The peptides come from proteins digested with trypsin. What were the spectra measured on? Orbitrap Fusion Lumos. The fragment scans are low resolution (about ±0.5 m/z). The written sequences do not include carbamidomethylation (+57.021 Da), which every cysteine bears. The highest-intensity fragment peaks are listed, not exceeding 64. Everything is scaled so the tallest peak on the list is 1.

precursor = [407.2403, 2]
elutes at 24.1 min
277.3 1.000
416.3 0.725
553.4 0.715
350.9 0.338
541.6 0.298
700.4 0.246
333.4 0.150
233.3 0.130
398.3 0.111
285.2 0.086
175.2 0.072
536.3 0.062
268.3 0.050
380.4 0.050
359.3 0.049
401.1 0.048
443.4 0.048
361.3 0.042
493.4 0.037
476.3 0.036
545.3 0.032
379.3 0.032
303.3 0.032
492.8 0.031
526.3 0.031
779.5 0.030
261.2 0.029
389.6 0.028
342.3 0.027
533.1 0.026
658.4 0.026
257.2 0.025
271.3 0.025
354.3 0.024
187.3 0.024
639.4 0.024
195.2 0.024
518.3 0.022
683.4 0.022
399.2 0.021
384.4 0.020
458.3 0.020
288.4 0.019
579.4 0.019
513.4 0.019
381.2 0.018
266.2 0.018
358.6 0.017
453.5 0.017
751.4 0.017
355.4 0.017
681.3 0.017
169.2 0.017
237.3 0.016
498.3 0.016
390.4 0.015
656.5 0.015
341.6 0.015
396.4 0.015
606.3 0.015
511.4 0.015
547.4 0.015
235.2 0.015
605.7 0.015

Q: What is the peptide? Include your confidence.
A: IFHGALR [99%]

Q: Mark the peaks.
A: 175.2 [y1]; 233.3 [a2]; 261.2 [b2]; 271.3 [y2-NH3]; 277.3 [y5²⁺]; 350.9 [y6²⁺]; 359.3 [y3]; 380.4 [b3-H2O]; 381.2 [b3-H2O isotope]; 398.3 [b3]; 416.3 [y4]; 526.3 [b5]; 536.3 [y5-NH3]; 553.4 [y5]; 639.4 [b6]; 683.4 [y6-NH3]; 700.4 [y6]

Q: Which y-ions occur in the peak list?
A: y1, y3, y4, y5 and y6.

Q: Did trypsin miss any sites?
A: No site was missed.

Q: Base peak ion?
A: For m/z 277.3, the assignment is y5²⁺: the last 5 residues (HGALR), charge 2+.

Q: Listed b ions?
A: b2, b3, b5 and b6.